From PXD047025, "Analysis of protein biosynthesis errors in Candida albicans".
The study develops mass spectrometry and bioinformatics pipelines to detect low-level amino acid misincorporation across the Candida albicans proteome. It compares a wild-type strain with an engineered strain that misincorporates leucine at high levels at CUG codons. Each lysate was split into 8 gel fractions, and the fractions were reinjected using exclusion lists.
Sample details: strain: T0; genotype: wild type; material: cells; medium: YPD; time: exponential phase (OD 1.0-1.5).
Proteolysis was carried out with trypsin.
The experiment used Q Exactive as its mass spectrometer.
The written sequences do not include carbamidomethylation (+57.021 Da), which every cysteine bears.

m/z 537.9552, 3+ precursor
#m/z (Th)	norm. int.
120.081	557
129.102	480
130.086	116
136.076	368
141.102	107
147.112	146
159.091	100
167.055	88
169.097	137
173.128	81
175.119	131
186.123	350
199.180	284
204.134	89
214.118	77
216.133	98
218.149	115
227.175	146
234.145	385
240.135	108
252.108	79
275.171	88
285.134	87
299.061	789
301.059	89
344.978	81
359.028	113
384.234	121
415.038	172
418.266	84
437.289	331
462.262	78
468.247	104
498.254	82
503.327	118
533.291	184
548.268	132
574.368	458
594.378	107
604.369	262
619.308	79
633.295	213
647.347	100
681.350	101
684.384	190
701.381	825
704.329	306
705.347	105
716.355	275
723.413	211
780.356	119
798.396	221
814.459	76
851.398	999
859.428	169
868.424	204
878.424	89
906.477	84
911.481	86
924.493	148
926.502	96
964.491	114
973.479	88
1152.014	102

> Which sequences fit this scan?
NVFHDGKLPAAIDSK (high)

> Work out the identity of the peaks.
120.081 (imm F); 129.102 (y1-18); 130.086 (y1-17); 147.112 (y1); 186.123 (a2); 214.118 (b2); 216.133 (y2-18); 234.145 (y2); 240.135 (int PAA); 462.262 (y4); 468.247 (int PAAID); 498.254 (b4); 533.291 (y5); 681.350 (b13-17^2); 701.381 (y7); 798.396 (b7); 814.459 (y8); 911.481 (b8)

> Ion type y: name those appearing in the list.
y1, y2, y4, y5, y7 and y8.

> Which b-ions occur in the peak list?
b2, b4, b7 and b8.